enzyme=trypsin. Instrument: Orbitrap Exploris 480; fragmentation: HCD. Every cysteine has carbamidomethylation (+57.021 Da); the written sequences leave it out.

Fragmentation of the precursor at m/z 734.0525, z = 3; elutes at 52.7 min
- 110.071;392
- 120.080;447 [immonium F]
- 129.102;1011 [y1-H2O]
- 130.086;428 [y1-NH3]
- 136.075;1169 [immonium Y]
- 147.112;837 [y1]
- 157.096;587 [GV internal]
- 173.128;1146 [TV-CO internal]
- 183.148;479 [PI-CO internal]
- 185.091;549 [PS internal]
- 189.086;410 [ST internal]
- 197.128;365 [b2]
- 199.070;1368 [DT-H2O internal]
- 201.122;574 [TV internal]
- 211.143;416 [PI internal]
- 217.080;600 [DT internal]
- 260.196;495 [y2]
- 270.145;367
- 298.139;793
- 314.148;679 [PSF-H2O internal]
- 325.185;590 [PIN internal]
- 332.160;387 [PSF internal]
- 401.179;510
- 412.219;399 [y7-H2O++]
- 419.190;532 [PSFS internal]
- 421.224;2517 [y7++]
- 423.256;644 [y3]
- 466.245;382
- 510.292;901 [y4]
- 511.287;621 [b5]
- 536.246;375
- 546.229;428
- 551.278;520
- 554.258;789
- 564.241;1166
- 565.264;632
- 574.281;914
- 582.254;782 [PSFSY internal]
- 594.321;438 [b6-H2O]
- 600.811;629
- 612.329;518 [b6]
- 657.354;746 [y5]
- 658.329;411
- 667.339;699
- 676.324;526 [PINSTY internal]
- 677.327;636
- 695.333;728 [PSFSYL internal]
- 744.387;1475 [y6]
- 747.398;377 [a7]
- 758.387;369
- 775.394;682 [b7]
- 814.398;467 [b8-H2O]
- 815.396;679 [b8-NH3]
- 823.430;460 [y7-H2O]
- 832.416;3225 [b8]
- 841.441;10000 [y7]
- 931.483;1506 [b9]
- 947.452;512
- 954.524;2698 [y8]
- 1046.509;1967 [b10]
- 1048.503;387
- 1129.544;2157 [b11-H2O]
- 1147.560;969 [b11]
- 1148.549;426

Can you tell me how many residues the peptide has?
20 residues.

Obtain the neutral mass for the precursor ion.
In daltons, 2199.136, from (m/z − 1.00728) × 3.

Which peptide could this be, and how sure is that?
VPINSTYGVDTVIPSFSYLK (0.98)